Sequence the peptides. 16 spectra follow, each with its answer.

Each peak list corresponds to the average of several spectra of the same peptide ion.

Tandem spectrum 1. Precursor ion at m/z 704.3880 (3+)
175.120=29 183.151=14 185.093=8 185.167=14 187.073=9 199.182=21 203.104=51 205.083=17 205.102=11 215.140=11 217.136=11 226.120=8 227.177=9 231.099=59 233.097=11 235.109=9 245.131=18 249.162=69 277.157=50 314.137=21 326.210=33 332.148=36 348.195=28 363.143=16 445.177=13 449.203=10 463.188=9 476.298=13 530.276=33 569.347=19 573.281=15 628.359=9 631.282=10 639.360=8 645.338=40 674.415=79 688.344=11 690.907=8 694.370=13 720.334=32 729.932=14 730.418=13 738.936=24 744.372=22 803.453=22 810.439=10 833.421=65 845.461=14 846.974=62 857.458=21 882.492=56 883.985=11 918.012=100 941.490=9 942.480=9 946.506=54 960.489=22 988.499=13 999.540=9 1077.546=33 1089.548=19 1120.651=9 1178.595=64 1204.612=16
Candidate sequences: {"LYAASEEPLPSALLPIRDR": "high"}
Modifications: none
Bond coverage: 9 of 18
Marked peaks: 175.120 y1; 569.347 y10^2; 674.415 y12^2; 738.936 y13^2; 803.453 y14^2; 846.974 y15^2; 882.492 y16^2; 918.012 y17^2; 999.540 y18^2; 277.157 b2; 348.195 b3; 639.360 y5-NH3; 1120.651 y10-NH3; 729.932 y13-H2O^2; 730.418 y13-NH3^2; 249.162 a2

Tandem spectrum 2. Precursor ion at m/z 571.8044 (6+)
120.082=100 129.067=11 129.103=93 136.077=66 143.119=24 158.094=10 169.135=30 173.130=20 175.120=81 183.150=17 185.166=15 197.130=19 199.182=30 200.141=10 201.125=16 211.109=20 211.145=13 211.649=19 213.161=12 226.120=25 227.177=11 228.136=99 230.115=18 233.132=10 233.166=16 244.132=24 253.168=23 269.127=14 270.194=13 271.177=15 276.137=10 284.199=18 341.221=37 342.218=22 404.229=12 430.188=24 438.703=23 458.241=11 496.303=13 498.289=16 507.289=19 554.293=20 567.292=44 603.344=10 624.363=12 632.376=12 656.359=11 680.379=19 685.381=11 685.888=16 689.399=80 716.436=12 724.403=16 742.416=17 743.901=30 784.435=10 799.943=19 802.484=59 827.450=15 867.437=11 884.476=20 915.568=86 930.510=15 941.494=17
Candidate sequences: {"LRPMTGLDKPVAAFLDRHTEVHNFIYQTR": "fairly high"}
Modifications: none
Bond coverage: 10 of 28
Marked peaks: 175.120 y1; 404.229 y3; 567.292 y4; 680.379 y5; 827.450 y6; 941.494 y7; 270.194 b2; 498.289 b4; 656.359 b6; 884.476 b8; 158.094 y1-NH3; 253.168 b2-NH3; 867.437 b8-NH3; 120.082 immonium F; 136.077 immonium Y

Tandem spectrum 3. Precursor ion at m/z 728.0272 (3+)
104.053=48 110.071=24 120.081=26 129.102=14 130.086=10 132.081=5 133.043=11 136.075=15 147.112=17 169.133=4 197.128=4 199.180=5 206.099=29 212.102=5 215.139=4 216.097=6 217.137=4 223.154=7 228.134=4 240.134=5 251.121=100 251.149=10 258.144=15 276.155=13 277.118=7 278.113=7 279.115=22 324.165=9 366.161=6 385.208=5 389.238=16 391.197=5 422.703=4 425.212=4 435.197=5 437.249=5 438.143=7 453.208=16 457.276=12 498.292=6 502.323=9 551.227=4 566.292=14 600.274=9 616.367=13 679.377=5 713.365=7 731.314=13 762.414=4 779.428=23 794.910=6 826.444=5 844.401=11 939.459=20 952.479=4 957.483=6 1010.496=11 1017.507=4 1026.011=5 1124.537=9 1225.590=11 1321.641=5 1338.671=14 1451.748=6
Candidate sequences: {"MFESVHILTNAC(+57.02)YNLLEK": "high"}
Modifications: carbamidomethylation on C12
Bond coverage: 15 of 17
Marked peaks: 147.112 y1; 276.155 y2; 389.238 y3; 502.323 y4; 616.367 y5; 779.428 y6; 939.459 y7; 1010.496 y8; 1124.537 y9; 1225.590 y10; 1338.671 y11; 1451.748 y12; 794.910 y13^2; 952.479 y16^2; 1026.011 y17^2; 279.115 b2; 731.314 b6; 366.161 b6^2; 844.401 b7; 422.703 b7^2; 957.483 b8; 129.102 y1-H2O; 130.086 y1-NH3; 258.144 y2-H2O; 1321.641 y11-NH3; 1017.507 y17-NH3^2; 251.121 a2; 197.128 internal LT-H2O; 215.139 internal LT; 216.097 internal TN; 223.154 internal HI-CO; 228.134 internal NL; 251.149 internal HI; 277.118 internal FE; 278.113 internal YN; 324.165 internal SVH; 391.197 internal YNL; 437.249 internal SVHI; 438.143 internal C(+57.02)YN; 453.208 internal ESVH; 551.227 internal C(+57.02)YNL; 104.053 immonium M; 110.071 immonium H; 120.081 immonium F; 133.043 immonium C(cam); 136.075 immonium Y

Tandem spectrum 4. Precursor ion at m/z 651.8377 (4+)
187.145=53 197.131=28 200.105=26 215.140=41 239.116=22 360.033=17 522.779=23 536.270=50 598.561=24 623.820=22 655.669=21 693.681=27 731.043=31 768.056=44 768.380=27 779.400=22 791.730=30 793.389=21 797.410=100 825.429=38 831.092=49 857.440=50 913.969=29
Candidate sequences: {"LTAQINHLQGHFAEHKKDHHSR": "fairly high"}
Modifications: none
Bond coverage: 8 of 21
Marked peaks: 536.270 y4; 779.400 y6; 522.779 y8^2; 793.389 y13^2; 913.969 y15^2; 731.043 y18^3; 797.410 y20^3; 831.092 y21^3; 215.140 b2; 197.131 b2-H2O; 187.145 a2; 200.105 internal AQ

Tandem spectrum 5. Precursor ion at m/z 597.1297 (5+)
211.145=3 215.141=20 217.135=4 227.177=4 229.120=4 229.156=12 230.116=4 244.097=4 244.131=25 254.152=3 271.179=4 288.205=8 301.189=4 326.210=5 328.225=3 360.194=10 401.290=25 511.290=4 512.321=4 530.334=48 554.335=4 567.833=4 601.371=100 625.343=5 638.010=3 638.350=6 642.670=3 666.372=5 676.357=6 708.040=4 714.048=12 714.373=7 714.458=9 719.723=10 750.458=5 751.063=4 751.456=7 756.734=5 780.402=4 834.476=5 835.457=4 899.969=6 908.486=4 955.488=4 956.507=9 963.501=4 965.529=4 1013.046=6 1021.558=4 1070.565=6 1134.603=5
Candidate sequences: {"LTGLEHEKLLDEYKELLDQIAELLR": "high"}
Modifications: none
Bond coverage: 16 of 24
Marked peaks: 288.205 y2; 401.290 y3; 530.334 y4; 601.371 y5; 301.189 y5^2; 714.458 y6; 215.141 b2; 780.402 b7; 908.486 b8; 1021.558 b9; 511.290 b9^2; 567.833 b10^2; 625.343 b11^2; 835.457 b14^2; 899.969 b15^2; 956.507 b16^2; 638.010 b16^3; 1013.046 b17^2; 1070.565 b18^2; 714.048 b18^3; 1134.603 b19^2; 756.734 b19^3; 271.179 y2-NH3; 512.321 y4-H2O; 254.152 b3-H2O; 227.177 internal LL; 229.120 internal LD; 244.097 internal DQ; 638.350 b16^3 isotope; 714.373 b18^3 isotope

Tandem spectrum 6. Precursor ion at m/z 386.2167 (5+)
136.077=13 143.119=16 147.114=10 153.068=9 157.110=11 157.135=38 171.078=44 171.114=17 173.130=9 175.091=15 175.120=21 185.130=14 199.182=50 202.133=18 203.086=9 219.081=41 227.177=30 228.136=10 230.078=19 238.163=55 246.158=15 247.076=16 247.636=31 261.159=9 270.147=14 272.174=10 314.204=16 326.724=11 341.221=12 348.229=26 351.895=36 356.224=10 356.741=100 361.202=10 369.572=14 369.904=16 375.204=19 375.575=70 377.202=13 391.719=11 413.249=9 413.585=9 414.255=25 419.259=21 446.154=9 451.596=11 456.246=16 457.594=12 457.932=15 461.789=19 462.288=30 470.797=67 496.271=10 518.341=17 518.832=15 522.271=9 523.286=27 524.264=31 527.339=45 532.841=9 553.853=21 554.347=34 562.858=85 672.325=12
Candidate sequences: {"LLNDTDMAIIDKRRPR": "high"}
Modifications: none
Bond coverage: 12 of 15
Marked peaks: 175.120 y1; 272.174 y2; 356.741 y5^2; 238.163 y5^3; 414.255 y6^2; 470.797 y7^2; 314.204 y7^3; 527.339 y8^2; 351.895 y8^3; 562.858 y9^2; 375.575 y9^3; 419.259 y10^3; 457.594 y11^3; 227.177 b2; 341.221 b3; 456.246 b4; 672.325 b6; 157.110 y1-H2O; 348.229 y5-NH3^2; 461.789 y7-H2O^2; 462.288 y7-NH3^2; 518.832 y8-NH3^2; 553.853 y9-H2O^2; 554.347 y9-NH3^2; 199.182 a2; 157.135 internal AI-CO; 175.091 internal MA-CO; 185.130 internal AI; 203.086 internal MA; 219.081 internal DM-CO; 228.136 internal LN; 230.078 internal ND; 247.076 internal DM; 413.249 internal AIID; 446.154 internal NDTD; 457.932 y11^3 isotope

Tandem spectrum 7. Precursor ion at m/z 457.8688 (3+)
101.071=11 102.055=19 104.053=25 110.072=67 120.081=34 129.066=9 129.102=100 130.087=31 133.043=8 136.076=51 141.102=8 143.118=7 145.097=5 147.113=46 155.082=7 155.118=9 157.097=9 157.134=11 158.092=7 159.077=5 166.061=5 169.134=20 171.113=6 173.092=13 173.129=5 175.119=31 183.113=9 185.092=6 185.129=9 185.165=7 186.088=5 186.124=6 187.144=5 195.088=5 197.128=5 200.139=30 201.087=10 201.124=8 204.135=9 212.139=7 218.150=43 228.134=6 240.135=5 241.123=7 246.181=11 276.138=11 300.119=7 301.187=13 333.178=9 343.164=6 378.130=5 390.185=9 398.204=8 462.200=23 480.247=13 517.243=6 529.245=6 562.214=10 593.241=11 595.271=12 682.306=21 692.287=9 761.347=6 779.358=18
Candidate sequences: {"M(+15.99)KGEMPSDFDAK": "high"}
Modifications: oxidation on M1
Bond coverage: 9 of 11
Marked peaks: 147.113 y1; 218.150 y2; 333.178 y3; 480.247 y4; 595.271 y5; 682.306 y6; 779.358 y7; 390.185 y7^2; 276.138 b2; 462.200 b4; 593.241 b5; 129.102 y1-H2O; 130.087 y1-NH3; 200.139 y2-H2O; 201.124 y2-NH3; 761.347 y7-H2O; 212.139 b2-CH4SO; 398.204 b4-CH4SO; 529.245 b5-CH4SO; 300.119 internal PSD; 378.130 internal DFD; 562.214 internal PSDFD; 102.055 immonium E; 104.053 immonium M; 120.081 immonium F

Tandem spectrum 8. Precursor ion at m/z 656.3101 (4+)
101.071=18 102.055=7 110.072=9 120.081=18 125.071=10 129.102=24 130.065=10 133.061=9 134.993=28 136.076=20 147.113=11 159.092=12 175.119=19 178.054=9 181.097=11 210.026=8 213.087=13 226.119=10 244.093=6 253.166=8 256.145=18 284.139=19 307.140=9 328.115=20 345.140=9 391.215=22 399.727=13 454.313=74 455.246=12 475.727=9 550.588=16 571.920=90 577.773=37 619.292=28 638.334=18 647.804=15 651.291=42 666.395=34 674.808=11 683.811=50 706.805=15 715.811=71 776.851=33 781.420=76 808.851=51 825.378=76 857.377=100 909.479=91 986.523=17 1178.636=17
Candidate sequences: {"LRLAPDDQPWEM(+15.99)GFAASREC(+57.02)TR": "fairly high"}
Modifications: oxidation on M12 and carbamidomethylation on C20
Bond coverage: 10 of 21
Marked peaks: 175.119 y1; 475.727 y8^2; 577.773 y10^2; 651.291 y11^2; 715.811 y12^2; 808.851 y13^2; 857.377 y14^2; 571.920 y14^3; 454.313 b4; 666.395 b6; 781.420 b7; 391.215 b7^2; 909.479 b8; 455.246 b8^2; 619.292 y11-CH4SO^2; 683.811 y12-CH4SO^2; 706.805 y12-H2O^2; 776.851 y13-CH4SO^2; 825.378 y14-CH4SO^2; 253.166 b2-NH3; 213.087 internal PD; 226.119 internal QP; 244.093 internal DQ; 256.145 internal PW-CO; 284.139 internal PW; 328.115 internal PDD; 101.071 immonium Q; 102.055 immonium E; 120.081 immonium F; 159.092 immonium W

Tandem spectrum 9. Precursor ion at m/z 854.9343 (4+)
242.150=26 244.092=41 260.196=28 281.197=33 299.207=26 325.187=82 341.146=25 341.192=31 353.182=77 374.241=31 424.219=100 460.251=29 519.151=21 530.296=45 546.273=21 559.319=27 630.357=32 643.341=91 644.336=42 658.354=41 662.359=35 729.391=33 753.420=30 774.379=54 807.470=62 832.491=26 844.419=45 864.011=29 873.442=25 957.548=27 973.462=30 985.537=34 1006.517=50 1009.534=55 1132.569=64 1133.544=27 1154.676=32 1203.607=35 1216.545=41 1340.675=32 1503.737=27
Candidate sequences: {"LPYGVQADEQDC(+57.02)QDAIAFIQPDRVLTVNIK": "fairly high"}
Modifications: carbamidomethylation on C12
Bond coverage: 11 of 29
Marked peaks: 260.196 y2; 374.241 y3; 1154.676 y10; 807.470 y14^2; 864.011 y15^2; 530.296 b5; 658.354 b6; 729.391 b7; 844.419 b8; 973.462 b9; 1216.545 b11; 630.357 a6; 341.146 internal QPD; 460.251 internal AFIQ; 519.151 internal DC(+57.02)QD

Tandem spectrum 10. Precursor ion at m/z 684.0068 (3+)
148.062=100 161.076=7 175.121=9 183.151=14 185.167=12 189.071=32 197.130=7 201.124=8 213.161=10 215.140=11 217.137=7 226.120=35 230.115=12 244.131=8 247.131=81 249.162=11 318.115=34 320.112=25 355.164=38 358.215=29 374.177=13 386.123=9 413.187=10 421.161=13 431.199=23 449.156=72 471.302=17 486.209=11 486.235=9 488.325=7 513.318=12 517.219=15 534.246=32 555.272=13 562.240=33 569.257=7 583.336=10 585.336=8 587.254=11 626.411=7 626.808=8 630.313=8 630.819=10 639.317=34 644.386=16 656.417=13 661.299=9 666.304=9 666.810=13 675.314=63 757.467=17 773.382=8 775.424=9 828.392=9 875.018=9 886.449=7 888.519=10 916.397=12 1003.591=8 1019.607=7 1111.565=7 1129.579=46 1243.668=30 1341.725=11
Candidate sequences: {"MGMEIPQEMTGKPLFIVE": "fairly high"}
Modifications: none
Bond coverage: 8 of 17
Marked peaks: 148.062 y1; 247.131 y2; 1003.591 y9; 189.071 b2; 320.112 b3; 449.156 b4; 562.240 b5; 916.397 b8; 161.076 a2; 421.161 a4; 534.246 a5; 318.115 internal GME; 355.164 internal PQE; 358.215 internal PLF; 374.177 internal MEI; 431.199 internal GMEI; 471.302 internal PLFI; 486.209 internal PQEM; 587.254 internal PQEMT

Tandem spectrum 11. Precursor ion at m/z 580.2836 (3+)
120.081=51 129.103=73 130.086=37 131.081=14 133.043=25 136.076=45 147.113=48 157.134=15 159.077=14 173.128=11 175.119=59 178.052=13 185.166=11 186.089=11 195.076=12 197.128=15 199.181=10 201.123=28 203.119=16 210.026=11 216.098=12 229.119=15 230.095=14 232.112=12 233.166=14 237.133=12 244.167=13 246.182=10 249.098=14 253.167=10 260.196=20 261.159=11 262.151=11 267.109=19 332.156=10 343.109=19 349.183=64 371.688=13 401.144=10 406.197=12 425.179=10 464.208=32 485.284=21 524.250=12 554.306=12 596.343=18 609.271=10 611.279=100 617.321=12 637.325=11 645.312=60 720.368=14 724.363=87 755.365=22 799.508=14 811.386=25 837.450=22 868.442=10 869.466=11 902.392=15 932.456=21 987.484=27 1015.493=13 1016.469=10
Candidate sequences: {"LRSQC(+57.02)PC(+57.02)IIFDSSR": "high"}
Modifications: carbamidomethylation on C5 and carbamidomethylation on C7
Bond coverage: 10 of 13
Marked peaks: 175.119 y1; 262.151 y2; 349.183 y3; 464.208 y4; 611.279 y5; 724.363 y6; 837.450 y7; 485.284 b4; 645.312 b5; 371.688 b6^2; 902.392 b7; 1015.493 b8; 332.156 y3-NH3; 253.167 b2-NH3; 617.321 a5; 987.484 a8; 120.081 immonium F; 133.043 immonium C(cam)

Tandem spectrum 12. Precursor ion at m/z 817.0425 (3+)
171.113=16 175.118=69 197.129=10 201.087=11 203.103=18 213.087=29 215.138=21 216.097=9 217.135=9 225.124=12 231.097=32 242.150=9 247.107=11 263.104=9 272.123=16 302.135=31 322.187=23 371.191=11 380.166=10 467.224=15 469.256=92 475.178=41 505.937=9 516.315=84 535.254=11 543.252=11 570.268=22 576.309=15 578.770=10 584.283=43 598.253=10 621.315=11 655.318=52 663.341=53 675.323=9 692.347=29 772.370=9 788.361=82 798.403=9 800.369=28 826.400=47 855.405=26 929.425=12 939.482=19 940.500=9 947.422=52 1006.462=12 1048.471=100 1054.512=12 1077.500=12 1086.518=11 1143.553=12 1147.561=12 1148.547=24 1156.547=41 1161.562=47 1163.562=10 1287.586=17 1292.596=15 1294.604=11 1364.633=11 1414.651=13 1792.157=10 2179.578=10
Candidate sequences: {"LQHN(+0.98)QAYTEAMLTEYADFFR": "high"}
Modifications: deamidation on N4
Bond coverage: 10 of 19
Marked peaks: 175.118 y1; 322.187 y2; 469.256 y3; 584.283 y4; 655.318 y5; 947.422 y7; 1048.471 y8; 1161.562 y9; 1292.596 y10; 242.150 b2; 800.369 y6-H2O; 929.425 y7-H2O; 1143.553 y9-H2O; 788.361 y13-H2O^2; 225.124 b2-NH3; 675.323 b6-H2O; 570.268 b10-H2O^2; 197.129 internal LT-H2O; 201.087 internal EA; 203.103 internal TE-CO; 213.087 internal TE-H2O; 215.138 internal LT; 231.097 internal TE; 263.104 internal DF; 302.135 internal TEA

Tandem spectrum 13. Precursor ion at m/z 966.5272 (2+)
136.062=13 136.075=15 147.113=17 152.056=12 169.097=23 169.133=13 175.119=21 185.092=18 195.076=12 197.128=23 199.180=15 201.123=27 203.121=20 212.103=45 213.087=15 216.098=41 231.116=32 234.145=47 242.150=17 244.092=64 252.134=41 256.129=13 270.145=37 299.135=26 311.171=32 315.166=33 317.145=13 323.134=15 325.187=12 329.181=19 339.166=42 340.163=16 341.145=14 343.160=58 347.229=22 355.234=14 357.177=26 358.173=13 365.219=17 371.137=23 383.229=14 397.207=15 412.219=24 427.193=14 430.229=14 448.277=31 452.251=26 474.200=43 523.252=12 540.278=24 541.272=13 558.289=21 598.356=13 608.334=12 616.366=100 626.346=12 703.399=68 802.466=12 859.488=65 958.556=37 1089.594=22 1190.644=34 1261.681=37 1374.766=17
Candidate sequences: {"LSQTQLATMVGVSPATISK": "high"}
Modifications: none
Bond coverage: 16 of 18
Marked peaks: 147.113 y1; 234.145 y2; 347.229 y3; 448.277 y4; 616.366 y6; 703.399 y7; 802.466 y8; 859.488 y9; 958.556 y10; 1089.594 y11; 1190.644 y12; 1261.681 y13; 1374.766 y14; 201.123 b2; 329.181 b3; 430.229 b4; 558.289 b5; 598.356 y6-H2O; 311.171 b3-H2O; 412.219 b4-H2O; 540.278 b5-H2O; 169.097 internal PA; 185.092 internal SP; 203.121 internal MV-CO; 216.098 internal SQ; 231.116 internal MV; 242.150 internal QL; 252.134 internal PAT-H2O; 256.129 internal SPA; 270.145 internal PAT; 299.135 internal SQT-H2O; 317.145 internal SQT; 340.163 internal QTQ-H2O; 357.177 internal SPAT; 358.173 internal QTQ; 383.229 internal PATI; 541.272 b5-H2O isotope

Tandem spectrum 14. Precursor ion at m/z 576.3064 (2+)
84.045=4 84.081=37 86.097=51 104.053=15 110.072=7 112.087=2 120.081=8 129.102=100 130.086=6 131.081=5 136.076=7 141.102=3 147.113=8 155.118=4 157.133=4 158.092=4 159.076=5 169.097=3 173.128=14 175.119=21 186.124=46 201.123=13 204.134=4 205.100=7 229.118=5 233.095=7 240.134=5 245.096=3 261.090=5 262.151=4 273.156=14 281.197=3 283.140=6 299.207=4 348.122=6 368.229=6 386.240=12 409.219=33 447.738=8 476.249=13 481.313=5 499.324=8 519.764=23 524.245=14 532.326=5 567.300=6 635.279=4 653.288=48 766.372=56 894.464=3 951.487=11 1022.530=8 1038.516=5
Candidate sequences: {"LSGKIEDFSR": "high"}
Modifications: none
Bond coverage: 9 of 9
Marked peaks: 175.119 y1; 262.151 y2; 409.219 y3; 524.245 y4; 653.288 y5; 766.372 y6; 894.464 y7; 447.738 y7^2; 951.487 y8; 476.249 y8^2; 1038.516 y9; 519.764 y9^2; 201.123 b2; 386.240 b4; 499.324 b5; 158.092 y1-NH3; 635.279 y5-H2O; 240.134 b3-H2O; 368.229 b4-H2O; 481.313 b5-H2O; 173.128 a2; 567.300 precursor-H2O^2; 186.124 internal GK; 273.156 internal SGK; 299.207 internal GKI; 84.045 immonium E-H2O; 84.081 immonium K-NH3; 86.097 immonium L/I; 112.087 immonium R-NH3; 120.081 immonium F

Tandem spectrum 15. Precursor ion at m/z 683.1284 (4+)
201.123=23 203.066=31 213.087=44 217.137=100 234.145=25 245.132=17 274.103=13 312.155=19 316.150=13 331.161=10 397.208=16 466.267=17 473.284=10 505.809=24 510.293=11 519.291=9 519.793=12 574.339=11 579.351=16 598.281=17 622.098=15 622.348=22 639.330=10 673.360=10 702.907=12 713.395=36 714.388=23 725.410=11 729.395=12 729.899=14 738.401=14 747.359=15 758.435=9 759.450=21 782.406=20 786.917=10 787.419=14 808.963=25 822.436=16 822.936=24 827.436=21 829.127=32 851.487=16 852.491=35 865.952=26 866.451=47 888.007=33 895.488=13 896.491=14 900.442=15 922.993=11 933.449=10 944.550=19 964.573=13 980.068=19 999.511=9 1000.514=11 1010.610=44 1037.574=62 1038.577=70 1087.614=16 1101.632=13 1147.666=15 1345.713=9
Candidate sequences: {"MIPDVSQALAWLEKHPQALKGIQR": "high"}
Modifications: none
Bond coverage: 12 of 23
Marked peaks: 473.284 y4; 1010.610 y9; 505.809 y9^2; 1147.666 y10; 574.339 y10^2; 702.907 y12^2; 759.450 y13^2; 852.491 y14^2; 888.007 y15^2; 944.550 y16^2; 980.068 y17^2; 1087.614 y19^2; 725.410 y19^3; 758.435 y20^3; 829.127 y22^3; 622.098 y22^4; 245.132 b2; 999.511 b18-H2O^2; 217.137 a2; 312.155 internal PDV; 598.281 internal PDVSQA; 622.348 y22^4 isotope

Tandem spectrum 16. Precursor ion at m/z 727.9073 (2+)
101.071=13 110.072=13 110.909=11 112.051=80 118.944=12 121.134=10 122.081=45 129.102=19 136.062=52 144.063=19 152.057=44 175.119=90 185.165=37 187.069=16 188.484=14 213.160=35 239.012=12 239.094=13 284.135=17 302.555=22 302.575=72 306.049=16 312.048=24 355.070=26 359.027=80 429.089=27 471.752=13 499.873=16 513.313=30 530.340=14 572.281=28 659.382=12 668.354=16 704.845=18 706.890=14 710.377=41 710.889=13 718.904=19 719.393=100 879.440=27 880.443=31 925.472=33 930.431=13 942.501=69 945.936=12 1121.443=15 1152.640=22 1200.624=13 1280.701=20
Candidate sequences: {"LVSGRPGEEVKQR": "high"}
Modifications: none
Bond coverage: 6 of 12
Marked peaks: 175.119 y1; 530.340 y4; 659.382 y5; 942.501 y8; 471.752 y8^2; 213.160 b2; 513.313 b5; 925.472 b9; 1152.640 b11; 1280.701 b12; 185.165 a2; 718.904 precursor-H2O^2; 719.393 precursor-NH3^2; 101.071 immonium Q

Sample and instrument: The biological source of the sample is Escherichia coli. Fragmentation was done with HCD.